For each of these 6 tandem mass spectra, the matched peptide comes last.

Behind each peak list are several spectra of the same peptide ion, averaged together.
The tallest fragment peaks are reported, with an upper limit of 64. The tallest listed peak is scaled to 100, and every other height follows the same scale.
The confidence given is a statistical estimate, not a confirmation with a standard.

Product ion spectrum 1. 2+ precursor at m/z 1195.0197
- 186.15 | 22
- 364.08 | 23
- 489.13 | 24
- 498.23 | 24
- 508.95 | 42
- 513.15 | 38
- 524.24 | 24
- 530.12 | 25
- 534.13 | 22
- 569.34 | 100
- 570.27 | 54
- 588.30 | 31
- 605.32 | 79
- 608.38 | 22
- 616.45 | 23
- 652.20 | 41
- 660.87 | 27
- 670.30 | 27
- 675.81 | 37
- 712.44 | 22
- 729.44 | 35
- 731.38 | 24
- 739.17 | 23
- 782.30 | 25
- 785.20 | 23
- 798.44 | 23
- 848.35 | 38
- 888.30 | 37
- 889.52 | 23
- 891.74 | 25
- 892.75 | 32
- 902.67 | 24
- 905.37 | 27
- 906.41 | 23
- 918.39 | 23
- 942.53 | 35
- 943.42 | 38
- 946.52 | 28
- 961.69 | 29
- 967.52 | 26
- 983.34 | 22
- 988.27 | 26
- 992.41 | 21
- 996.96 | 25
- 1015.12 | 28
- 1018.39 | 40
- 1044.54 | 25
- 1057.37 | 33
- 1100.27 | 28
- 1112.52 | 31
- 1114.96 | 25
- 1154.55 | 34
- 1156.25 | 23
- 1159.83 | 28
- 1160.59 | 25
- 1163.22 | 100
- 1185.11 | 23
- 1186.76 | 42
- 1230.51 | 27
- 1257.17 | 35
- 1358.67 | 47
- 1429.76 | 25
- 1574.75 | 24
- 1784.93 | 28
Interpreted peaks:
y4: 498.23
y6: 670.30
y9: 942.53
y10: 1057.37
y13: 1358.67
y14: 1429.76
y18: 1784.93
y18++: 892.75
b5: 605.32
b5-NH3: 588.30
b7-H2O: 798.44
b9-NH3: 943.42
Best candidate: DDINM(ox)PNGSATTVDSNAATHADR
Estimated probability: 90%
Elemental formula: C93H149N31O41S
Share of listed intensity explained: 21%
Order not fixed by the main ion series: D1-M5, P6-S9, T11-V13, S15-A17, A18-T19, H20-R23

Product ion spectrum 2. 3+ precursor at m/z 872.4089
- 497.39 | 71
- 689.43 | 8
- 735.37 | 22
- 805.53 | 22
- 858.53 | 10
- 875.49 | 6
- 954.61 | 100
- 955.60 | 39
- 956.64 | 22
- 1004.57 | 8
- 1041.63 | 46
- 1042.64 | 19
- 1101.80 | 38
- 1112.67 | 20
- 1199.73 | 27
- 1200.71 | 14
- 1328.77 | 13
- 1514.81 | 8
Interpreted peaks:
y4: 497.39
y8: 954.61
y9: 1041.63
y10: 1112.67
y11: 1199.73
y12: 1328.77
y14: 1514.81
y21+++: 735.37
b8: 805.53
y21++ or b11: 1101.80
y8 M+1: 955.60
y9 M+1: 1042.64
y11 M+1: 1200.71
Best candidate: (ac)-ASPDPGHTPAQGEESASPSSWPPRK
Estimated probability: 90%
Elemental formula: C112H167N33O40
Share of listed intensity explained: 89%
Order not fixed by the main ion series: A1-D4, P5-T8, P9-Q11, G12-E13, P18-W21, P22-K25

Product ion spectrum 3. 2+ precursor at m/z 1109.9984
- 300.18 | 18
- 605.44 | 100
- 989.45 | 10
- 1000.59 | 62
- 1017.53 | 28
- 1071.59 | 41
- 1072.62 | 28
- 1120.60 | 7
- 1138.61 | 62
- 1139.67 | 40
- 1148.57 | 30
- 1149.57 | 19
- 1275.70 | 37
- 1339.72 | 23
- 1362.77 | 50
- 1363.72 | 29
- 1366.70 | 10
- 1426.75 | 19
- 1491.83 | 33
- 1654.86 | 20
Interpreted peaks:
y5: 605.44
y8: 1000.59
y9: 1071.59
y11: 1339.72
y12: 1426.75
b9: 1017.53
b10: 1148.57
b12: 1366.70
a9: 989.45
a10: 1120.60
y9 M+1: 1072.62
b10 M+1: 1149.57
Best candidate: DTVGQYESHMAFTM(ox)PGLYR
Estimated probability: 90%
Elemental formula: C97H143N25O31S2
Share of listed intensity explained: 57%
Taxon: Zea mays
Order not fixed by the main ion series: D1-E7, T13-M14, P15-R19

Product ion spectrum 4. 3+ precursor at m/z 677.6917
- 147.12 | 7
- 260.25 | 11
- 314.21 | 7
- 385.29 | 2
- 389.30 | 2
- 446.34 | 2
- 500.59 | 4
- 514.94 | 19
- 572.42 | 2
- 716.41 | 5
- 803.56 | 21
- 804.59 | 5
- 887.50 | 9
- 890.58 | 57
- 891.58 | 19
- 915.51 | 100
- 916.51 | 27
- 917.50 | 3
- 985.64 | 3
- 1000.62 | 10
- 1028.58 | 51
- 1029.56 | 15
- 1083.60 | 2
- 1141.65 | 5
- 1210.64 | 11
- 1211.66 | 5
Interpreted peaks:
y1: 147.12
y2: 260.25
y3: 389.30
y7: 803.56
y8: 890.58
y13++: 716.41
b9: 915.51
b10: 1028.58
b10++: 514.94
b11: 1141.65
y9-H2O: 985.64
b12-H2O: 1210.64
a9: 887.50
a10: 1000.62
y7 M+1: 804.59
y8 M+1: 891.58
b9 M+1: 916.51
b10 M+1: 1029.56
Best candidate: ATRPSSDAELLSVIDSEIK
Estimated probability: 90%
Elemental formula: C86H147N23O33
Share of listed intensity explained: 93%
Order not fixed by the main ion series: A1-S6, D7-E9, V13-S16

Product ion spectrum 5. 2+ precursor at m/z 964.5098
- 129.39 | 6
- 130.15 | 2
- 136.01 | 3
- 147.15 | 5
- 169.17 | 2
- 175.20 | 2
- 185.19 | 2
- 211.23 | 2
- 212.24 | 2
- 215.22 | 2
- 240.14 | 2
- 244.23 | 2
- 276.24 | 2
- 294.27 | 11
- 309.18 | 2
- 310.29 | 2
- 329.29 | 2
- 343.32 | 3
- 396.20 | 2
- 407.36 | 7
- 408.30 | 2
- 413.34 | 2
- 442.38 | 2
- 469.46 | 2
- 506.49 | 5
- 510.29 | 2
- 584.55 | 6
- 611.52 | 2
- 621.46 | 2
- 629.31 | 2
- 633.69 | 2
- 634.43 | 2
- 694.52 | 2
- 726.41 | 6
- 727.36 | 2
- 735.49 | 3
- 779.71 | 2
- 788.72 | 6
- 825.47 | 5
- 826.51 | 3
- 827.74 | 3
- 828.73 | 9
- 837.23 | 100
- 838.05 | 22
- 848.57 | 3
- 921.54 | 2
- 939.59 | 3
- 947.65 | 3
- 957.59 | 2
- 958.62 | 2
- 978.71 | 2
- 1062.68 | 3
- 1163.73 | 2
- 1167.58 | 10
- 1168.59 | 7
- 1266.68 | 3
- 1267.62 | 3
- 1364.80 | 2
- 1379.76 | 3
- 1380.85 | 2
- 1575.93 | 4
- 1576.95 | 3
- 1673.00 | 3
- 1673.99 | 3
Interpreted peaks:
y1: 147.15
y2: 294.27
y3: 407.36
y4: 506.49
y5: 621.46
y6: 735.49
y8: 947.65
y14: 1575.93
y14++: 788.72
y15: 1673.00
y15++: 837.23
y2-H2O: 276.24
b7-NH3: 634.43
y3 M+1: 408.30
y14 M+1: 1576.95
y15 M+1: 1673.99
Best candidate: AAIPPNSNTDVINDVLFK
Estimated probability: 99%
Elemental formula: C86H138N22O28
Share of listed intensity explained: 51%
Order not fixed by the main ion series: A1-I3, P5-D10, V11-I12

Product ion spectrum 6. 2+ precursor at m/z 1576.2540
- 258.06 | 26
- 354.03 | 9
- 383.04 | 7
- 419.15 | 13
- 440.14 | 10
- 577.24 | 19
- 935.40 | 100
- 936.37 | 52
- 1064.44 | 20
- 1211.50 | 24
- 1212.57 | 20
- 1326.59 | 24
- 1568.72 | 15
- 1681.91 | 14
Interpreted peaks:
y3: 419.15
y5: 577.24
y8: 935.40
y9: 1064.44
y10: 1211.50
y11: 1326.59
y13: 1568.72
y14: 1681.91
b2: 258.06
b3-NH3: 354.03
y8 M+1: 936.37
Best candidate: EQLVEEGPNNNFVLELDFEPFNASFPR
Estimated probability: 90%
Elemental formula: C143H207N35O46
Share of listed intensity explained: 90%
Taxon: Zea mays
Order not fixed by the main ion series: E1-Q2, L3-V13, E15-L16, P20-N22, A23-S24, F25-R27

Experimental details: Taxonomy: Zea mays. Fragmented by HCD. Fragment m/z values are accurate only to about 0.5.